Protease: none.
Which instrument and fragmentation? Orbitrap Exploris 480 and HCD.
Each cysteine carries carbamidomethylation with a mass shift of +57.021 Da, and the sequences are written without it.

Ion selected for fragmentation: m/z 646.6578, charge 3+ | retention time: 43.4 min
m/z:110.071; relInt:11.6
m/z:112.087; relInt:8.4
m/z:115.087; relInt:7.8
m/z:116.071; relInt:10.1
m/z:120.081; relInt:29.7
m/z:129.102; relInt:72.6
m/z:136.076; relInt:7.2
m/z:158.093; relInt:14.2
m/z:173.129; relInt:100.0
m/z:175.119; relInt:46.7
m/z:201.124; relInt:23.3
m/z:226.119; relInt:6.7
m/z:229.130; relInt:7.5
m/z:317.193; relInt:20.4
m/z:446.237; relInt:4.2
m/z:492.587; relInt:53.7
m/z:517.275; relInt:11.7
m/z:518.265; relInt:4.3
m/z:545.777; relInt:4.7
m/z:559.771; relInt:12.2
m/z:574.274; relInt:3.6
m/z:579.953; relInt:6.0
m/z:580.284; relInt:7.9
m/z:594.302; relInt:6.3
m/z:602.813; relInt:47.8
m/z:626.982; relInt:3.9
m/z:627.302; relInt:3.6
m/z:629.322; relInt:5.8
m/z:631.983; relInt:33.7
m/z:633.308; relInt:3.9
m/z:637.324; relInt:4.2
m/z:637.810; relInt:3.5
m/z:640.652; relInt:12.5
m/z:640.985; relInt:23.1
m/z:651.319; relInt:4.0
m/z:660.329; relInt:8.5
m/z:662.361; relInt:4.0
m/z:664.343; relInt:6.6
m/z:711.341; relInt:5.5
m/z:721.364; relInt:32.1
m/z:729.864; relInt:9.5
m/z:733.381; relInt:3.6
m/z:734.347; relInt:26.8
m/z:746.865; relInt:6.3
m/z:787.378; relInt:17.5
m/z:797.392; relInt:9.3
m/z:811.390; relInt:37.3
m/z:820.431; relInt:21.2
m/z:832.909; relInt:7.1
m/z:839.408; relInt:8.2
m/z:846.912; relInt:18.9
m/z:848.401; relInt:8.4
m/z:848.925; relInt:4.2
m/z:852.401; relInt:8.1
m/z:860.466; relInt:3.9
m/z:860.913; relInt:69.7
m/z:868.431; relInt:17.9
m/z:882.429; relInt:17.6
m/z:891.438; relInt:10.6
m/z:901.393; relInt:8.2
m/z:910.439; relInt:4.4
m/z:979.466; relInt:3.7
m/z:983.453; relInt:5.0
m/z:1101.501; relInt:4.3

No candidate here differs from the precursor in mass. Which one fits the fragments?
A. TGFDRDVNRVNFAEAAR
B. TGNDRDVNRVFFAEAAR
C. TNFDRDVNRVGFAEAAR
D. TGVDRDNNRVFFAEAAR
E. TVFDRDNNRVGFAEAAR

E fits best. Matched ions (b and y): 11 for A, 11 for B, 15 for C, 11 for D and 17 for E.

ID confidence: 99%
Marked peaks: 175.12 y1 | 317.19 y3 | 446.24 y4 | 517.28 y5 | 664.34 y6 | 721.36 y7 | 820.43 y8 | 602.81 y11²⁺ | 660.33 y12²⁺ | 579.95 y15³⁺ | 201.12 b2 | 734.35 b6 | 559.77 b9²⁺ | 637.81 b11²⁺ | 746.87 b13²⁺ | 811.39 b14²⁺ | 846.91 b15²⁺ | 882.43 b16²⁺ | 158.09 y1-NH3 | 229.13 y2-NH3 | 594.30 y11-NH3²⁺ | 651.32 y12-H2O²⁺ | 729.86 y13-NH3²⁺ | 787.38 y14-NH3²⁺ | 860.91 y15-NH3²⁺ | 910.44 y16-NH3²⁺ | 1101.50 b9-NH3 | 173.13 a2 | 640.65 precursor-H2O³⁺ | 640.99 precursor-NH3³⁺ | 112.09 Imm-R-NH3 | 120.08 Imm-F | 580.28 y15³⁺ isotope